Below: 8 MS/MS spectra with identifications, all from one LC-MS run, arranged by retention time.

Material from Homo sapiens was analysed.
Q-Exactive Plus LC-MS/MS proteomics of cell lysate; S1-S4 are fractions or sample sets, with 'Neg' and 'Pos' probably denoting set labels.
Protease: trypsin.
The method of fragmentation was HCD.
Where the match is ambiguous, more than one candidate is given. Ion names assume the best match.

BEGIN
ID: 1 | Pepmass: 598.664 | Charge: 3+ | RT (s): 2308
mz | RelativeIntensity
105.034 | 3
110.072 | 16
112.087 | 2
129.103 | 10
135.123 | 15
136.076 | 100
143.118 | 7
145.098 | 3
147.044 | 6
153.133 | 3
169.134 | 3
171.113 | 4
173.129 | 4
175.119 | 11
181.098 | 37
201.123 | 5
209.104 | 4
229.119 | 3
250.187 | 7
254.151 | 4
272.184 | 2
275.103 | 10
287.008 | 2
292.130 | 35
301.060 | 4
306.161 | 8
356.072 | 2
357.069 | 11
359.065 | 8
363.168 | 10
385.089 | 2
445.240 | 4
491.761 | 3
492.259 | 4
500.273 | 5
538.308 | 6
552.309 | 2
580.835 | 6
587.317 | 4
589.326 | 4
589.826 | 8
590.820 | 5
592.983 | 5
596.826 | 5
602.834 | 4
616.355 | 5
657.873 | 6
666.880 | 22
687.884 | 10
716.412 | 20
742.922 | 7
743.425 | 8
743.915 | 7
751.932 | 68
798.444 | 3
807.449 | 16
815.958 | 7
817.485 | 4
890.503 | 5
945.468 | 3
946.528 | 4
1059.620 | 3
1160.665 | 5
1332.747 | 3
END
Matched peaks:
- y6, 817.485
- y7, 946.528
- y8, 1059.620
- y9, 1160.665
- y9²⁺, 580.835
- y10²⁺, 616.355
- y11, 1332.747
- y11²⁺, 666.880
- y12²⁺, 716.412
- y13²⁺, 751.932
- y14²⁺, 815.958
- b2, 292.130
- b3, 363.168
- y1-H2O, 129.103
- y11-H2O²⁺, 657.873
- y13-H2O²⁺, 742.922
- y13-NH3²⁺, 743.425
- y14-NH3²⁺, 807.449
- b2-NH3, 275.103
- precursor-NH3³⁺, 592.983
- int. AV-CO, 143.118
- int. AV, 171.113
- int. VT-CO, 173.129
- int. VT, 201.123
- int. LEEK, 500.273
- Imm-R-NH3, 112.087
- Imm-Y, 136.076
Proposed sequence: YQAVTATLEEKRKEK, probability 99%

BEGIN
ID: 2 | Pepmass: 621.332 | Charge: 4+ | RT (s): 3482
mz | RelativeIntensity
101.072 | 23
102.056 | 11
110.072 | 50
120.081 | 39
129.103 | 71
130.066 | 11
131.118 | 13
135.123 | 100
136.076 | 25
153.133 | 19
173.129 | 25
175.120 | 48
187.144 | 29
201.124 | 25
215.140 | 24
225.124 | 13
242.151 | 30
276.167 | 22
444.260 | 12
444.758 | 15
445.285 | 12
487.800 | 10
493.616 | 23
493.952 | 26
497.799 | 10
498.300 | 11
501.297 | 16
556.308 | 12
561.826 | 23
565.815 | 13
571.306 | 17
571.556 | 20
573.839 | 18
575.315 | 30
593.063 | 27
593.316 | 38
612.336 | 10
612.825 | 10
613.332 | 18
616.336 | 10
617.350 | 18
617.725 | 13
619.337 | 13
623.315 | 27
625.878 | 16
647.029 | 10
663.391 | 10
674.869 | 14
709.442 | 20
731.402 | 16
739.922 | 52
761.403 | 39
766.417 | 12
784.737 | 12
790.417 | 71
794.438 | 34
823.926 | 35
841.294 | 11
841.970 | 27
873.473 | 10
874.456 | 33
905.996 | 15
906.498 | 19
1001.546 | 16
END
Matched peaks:
- y1, 175.120
- y9²⁺, 497.799
- y10²⁺, 561.826
- y11²⁺, 625.878
- y13²⁺, 739.922
- y13³⁺, 493.616
- y15²⁺, 841.970
- y16²⁺, 905.996
- y17³⁺, 647.029
- y21³⁺, 761.403
- y21⁴⁺, 571.306
- y22³⁺, 790.417
- y22⁴⁺, 593.063
- b2, 201.124
- y13-NH3²⁺, 731.402
- a2, 173.129
- Imm-Q, 101.072
- Imm-H, 110.072
- Imm-F, 120.081
- y13³⁺+i, 493.952
- y9²⁺+i, 498.300
- y21⁴⁺+i, 571.556
- y22⁴⁺+i, 593.316
- y16²⁺+i, 906.498
Proposed sequence: ISGGNDKQGFPMKQGVLTHGRVR, probability 90%

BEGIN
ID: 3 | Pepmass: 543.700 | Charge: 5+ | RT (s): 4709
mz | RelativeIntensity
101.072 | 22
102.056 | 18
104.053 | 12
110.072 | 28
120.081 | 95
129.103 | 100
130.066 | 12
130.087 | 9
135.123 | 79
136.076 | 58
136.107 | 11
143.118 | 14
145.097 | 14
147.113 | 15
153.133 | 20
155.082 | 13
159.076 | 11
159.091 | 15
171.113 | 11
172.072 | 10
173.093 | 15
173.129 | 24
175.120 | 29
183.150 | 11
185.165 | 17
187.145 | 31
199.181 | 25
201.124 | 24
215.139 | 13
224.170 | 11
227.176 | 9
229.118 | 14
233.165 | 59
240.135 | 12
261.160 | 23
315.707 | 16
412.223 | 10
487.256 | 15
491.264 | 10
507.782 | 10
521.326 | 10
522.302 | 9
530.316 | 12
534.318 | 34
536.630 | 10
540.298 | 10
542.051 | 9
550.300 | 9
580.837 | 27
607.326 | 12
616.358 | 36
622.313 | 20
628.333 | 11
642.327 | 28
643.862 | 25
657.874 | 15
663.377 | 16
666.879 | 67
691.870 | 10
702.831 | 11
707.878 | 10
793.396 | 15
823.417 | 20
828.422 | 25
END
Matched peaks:
- y1, 147.113
- y8²⁺, 530.316
- y9²⁺, 580.837
- y10²⁺, 616.358
- y11²⁺, 666.879
- b5, 550.300
- b6, 607.326
- b7, 793.396
- b11²⁺, 642.327
- b12²⁺, 691.870
- b15²⁺, 828.422
- y1-H2O, 129.103
- y1-NH3, 130.087
- y2-NH3²⁺, 130.066
- y11-H2O²⁺, 657.874
- a5, 522.302
- precursor-NH3⁵⁺, 540.298
- int. KYQA, 491.264
- Imm-Q, 101.072
- Imm-E, 102.056
- Imm-H, 110.072
- Imm-Y, 136.076
- Imm-W, 159.091
Proposed sequence: LAHEVGWKYQAVTATLEEKRKEK, probability 90%

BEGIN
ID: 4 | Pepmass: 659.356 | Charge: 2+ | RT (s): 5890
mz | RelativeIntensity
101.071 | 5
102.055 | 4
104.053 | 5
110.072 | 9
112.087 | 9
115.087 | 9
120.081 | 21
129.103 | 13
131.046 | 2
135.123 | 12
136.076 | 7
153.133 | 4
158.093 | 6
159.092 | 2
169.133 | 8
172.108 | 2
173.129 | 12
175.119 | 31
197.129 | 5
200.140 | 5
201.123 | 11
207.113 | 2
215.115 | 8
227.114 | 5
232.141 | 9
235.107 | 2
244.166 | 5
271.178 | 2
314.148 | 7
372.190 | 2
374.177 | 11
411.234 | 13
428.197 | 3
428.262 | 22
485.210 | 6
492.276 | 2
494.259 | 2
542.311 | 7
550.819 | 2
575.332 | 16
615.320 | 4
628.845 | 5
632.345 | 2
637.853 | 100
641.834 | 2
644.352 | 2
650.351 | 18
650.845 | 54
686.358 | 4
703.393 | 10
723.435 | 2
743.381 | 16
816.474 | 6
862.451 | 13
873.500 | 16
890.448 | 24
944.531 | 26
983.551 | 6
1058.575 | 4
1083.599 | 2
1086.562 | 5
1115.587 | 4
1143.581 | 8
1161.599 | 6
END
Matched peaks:
- y1, 175.119
- y2, 232.141
- y4, 428.262
- y5, 575.332
- y6, 703.393
- y7, 816.474
- y8, 873.500
- y9, 944.531
- y10²⁺, 550.819
- b1, 131.046
- b3, 374.177
- b6, 615.320
- b7, 743.381
- b7²⁺, 372.190
- b8, 890.448
- b9²⁺, 494.259
- b10, 1086.562
- b11, 1143.581
- y1-NH3, 158.093
- y2-NH3, 215.115
- y4-NH3, 411.234
- y6-NH3, 686.358
- y10-NH3, 1083.599
- y10-NH3²⁺, 542.311
- b5-NH3, 485.210
- a8, 862.451
- a10, 1058.575
- precursor-H2O²⁺, 650.351
- precursor-NH3²⁺, 650.845
- int. PV-CO, 169.133
- int. PV, 197.129
- Imm-Q, 101.071
- Imm-R-NH3, 112.087
- Imm-F, 120.081
Proposed sequence: (carb)-SSRAGLQFPVGR, probability 99%

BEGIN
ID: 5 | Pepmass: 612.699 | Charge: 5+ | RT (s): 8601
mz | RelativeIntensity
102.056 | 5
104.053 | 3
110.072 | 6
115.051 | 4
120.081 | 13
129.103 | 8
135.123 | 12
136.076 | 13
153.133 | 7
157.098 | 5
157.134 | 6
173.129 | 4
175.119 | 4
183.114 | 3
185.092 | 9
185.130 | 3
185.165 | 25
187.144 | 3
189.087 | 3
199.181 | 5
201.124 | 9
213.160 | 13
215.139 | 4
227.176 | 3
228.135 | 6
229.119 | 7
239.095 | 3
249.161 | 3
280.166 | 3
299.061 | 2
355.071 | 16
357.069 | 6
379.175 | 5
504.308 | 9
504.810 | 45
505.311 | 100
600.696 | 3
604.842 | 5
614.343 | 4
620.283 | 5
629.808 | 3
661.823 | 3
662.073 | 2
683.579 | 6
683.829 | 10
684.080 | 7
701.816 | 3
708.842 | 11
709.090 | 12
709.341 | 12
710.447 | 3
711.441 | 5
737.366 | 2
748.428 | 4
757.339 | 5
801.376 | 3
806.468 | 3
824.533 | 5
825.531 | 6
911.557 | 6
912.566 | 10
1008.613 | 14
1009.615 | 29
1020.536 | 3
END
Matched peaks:
- y1, 175.119
- y5, 620.283
- y6, 757.339
- y6²⁺, 379.175
- y12²⁺, 701.816
- y21³⁺, 801.376
- b1, 115.051
- b2, 228.135
- Imm-E, 102.056
- Imm-M, 104.053
- Imm-H, 110.072
Proposed sequence: (carb)-ALTSELANARDESKKTANDMIHAENMR, probability 90%

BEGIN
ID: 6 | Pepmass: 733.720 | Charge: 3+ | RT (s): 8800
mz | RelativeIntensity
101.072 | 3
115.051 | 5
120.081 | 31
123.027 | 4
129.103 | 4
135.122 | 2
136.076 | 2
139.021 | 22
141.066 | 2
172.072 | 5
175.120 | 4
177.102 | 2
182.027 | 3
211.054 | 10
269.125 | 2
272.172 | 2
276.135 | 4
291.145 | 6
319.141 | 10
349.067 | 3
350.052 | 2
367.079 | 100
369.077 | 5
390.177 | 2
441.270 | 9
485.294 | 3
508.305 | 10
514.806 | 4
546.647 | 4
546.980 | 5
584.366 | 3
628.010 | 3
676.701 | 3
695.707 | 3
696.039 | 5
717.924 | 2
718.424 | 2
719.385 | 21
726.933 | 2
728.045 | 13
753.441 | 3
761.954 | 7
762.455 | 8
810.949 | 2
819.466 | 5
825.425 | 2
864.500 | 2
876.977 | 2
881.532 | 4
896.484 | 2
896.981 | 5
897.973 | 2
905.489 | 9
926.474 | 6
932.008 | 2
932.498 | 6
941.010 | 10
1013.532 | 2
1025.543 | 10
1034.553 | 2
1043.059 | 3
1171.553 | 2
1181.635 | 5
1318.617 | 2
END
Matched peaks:
- y1, 175.120
- y2, 272.172
- y4, 485.294
- y5, 584.366
- y8, 881.532
- y8²⁺, 441.270
- y9²⁺, 514.806
- y14²⁺, 761.954
- y15²⁺, 819.466
- y16²⁺, 876.977
- y17²⁺, 905.489
- y18²⁺, 941.010
- y19³⁺, 676.701
- y20²⁺, 1043.059
- y20³⁺, 695.707
- b1, 115.051
- b2, 172.072
- b3, 319.141
- b4, 390.177
- b12, 1171.553
- b13, 1318.617
- y8-NH3, 864.500
- y13-NH3²⁺, 717.924
- y14-NH3²⁺, 753.441
- y15-NH3²⁺, 810.949
- y17-H2O²⁺, 896.484
- y17-NH3²⁺, 896.981
- y18-H2O²⁺, 932.008
- y18-NH3²⁺, 932.498
- a3, 291.145
- precursor-NH3³⁺, 728.045
- int. GFA, 276.135
- Imm-F, 120.081
- y20³⁺+i, 696.039
- y13-NH3²⁺+i, 718.424
- y14²⁺+i, 762.455
Proposed sequence: (carb)-AGFAGDDAPRAVFPSIVGRPR, probability 99%

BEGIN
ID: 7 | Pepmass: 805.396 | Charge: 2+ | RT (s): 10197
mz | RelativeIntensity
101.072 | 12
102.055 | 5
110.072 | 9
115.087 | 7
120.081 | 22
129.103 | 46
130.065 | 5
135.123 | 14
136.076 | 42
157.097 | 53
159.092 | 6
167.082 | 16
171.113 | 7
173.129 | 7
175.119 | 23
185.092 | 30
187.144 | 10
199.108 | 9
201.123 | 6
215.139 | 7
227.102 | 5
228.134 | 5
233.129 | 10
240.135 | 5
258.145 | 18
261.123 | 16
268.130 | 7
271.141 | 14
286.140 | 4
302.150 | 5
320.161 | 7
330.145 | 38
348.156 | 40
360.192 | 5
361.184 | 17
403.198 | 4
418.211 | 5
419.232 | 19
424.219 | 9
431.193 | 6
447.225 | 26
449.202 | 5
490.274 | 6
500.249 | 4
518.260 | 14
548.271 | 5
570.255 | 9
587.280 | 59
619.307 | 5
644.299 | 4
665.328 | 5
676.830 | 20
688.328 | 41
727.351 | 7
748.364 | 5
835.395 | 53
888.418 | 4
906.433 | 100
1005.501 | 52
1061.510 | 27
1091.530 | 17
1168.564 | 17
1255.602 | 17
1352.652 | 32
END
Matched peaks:
- y1, 175.119
- y3, 361.184
- y5, 587.280
- y6, 688.328
- y7, 835.395
- y8, 906.433
- y9, 1005.501
- y10, 1168.564
- y11, 1255.602
- y12, 1352.652
- y12²⁺, 676.830
- y13²⁺, 727.351
- b1, 157.097
- b2, 258.145
- y5-NH3, 570.255
- y8-H2O, 888.418
- b2-H2O, 240.135
- b4-H2O, 424.219
- a1, 129.103
- int. PS-H2O, 167.082
- int. VA, 171.113
- int. PS, 185.092
- int. TP, 199.108
- int. PE, 227.102
- int. TPS-H2O, 268.130
- int. TPS, 286.140
- int. AFT-H2O, 302.150
- int. AFT, 320.161
- int. PSY-H2O, 330.145
- int. PSY, 348.156
- int. VAFT, 419.232
- int. PSYV, 447.225
- int. TPSY, 449.202
- int. PSYVA, 518.260
- int. PSYVAF, 665.328
- Imm-E, 102.055
- Imm-F, 120.081
- Imm-Y, 136.076
Proposed sequence: (carb)-ITPSYVAFTPEGER, probability 99%

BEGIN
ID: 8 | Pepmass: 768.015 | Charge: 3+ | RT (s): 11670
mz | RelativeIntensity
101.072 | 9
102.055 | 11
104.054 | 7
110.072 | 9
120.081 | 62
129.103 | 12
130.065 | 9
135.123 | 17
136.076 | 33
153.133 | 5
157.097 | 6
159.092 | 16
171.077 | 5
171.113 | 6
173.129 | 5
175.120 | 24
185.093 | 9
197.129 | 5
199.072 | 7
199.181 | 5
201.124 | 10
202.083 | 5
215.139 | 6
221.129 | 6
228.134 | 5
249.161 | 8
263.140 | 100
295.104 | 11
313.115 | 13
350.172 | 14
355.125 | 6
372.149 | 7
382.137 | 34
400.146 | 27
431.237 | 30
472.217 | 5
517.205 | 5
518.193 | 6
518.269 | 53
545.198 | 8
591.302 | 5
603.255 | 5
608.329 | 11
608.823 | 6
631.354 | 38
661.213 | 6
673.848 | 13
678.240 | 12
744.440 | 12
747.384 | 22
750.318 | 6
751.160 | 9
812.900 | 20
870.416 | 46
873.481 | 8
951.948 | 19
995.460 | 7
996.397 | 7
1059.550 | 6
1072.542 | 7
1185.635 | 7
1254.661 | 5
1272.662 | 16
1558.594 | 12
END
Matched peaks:
- y1, 175.120
- y4, 431.237
- y5, 518.269
- y6, 631.354
- y7, 744.440
- y8, 873.481
- y10, 1059.550
- y11²⁺, 608.329
- y12²⁺, 673.848
- y13²⁺, 747.384
- y14²⁺, 812.900
- y15²⁺, 870.416
- y16²⁺, 951.948
- y17²⁺, 995.460
- b2, 199.072
- b3, 313.115
- b4, 400.146
- b6, 678.240
- b13, 1558.594
- b3-H2O, 295.104
- b4-H2O, 382.137
- b5-H2O, 545.198
- b6-NH3, 661.213
- a2, 171.077
- a4, 372.149
- int. LS-CO, 173.129
- int. LS, 201.124
- int. SN, 202.083
- int. RGEE, 472.217
- Imm-Q, 101.072
- Imm-E, 102.055
- Imm-M, 104.054
- Imm-F, 120.081
- Imm-Y, 136.076
Proposed sequence: (pyro)-QSNSYDMFMRGEEILSGAQR, probability 99%